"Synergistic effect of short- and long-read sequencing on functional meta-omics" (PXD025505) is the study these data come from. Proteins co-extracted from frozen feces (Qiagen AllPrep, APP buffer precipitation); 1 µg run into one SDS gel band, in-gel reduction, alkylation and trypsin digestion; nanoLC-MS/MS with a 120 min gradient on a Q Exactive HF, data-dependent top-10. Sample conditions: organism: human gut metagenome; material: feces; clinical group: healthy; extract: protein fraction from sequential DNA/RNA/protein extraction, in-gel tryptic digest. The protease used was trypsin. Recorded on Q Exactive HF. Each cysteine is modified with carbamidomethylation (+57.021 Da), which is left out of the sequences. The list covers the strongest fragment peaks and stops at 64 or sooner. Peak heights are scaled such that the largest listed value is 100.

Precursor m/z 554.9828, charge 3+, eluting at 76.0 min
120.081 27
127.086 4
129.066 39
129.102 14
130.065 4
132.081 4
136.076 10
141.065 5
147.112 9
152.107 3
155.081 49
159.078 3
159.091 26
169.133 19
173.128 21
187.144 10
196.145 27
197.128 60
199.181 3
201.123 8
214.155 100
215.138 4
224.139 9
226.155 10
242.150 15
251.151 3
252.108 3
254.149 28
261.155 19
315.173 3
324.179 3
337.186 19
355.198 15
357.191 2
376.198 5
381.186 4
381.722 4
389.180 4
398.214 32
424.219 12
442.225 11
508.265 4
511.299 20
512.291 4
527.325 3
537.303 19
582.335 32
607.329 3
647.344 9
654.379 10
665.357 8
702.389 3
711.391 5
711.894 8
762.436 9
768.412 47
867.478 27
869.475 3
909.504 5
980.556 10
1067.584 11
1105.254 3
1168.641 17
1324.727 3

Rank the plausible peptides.
QIPGVTSIVWALHNK
Assignment confidence: 99%

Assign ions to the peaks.
127.086,PG-CO internal
129.102,y1-H2O
147.112,y1
155.081,PG internal
159.091,imm. W
173.128,VT-CO internal
201.123,VT internal
214.155,a2
224.139,b2-H2O
242.150,b2
251.151,LH internal
252.108,HN internal
254.149,PGV internal
261.155,y2
355.198,PGVT internal
357.191,VWA internal
376.198,y6-NH3²⁺
381.186,y3-NH3
398.214,y3
442.225,PGVTS internal
508.265,WALH internal
511.299,y4
512.291,y14³⁺
582.335,y5
665.357,b7-H2O
702.389,y13-H2O²⁺
711.391,y13²⁺
768.412,y6
867.478,y7
980.556,y8
1067.584,y9
1168.641,y10
1324.727,y12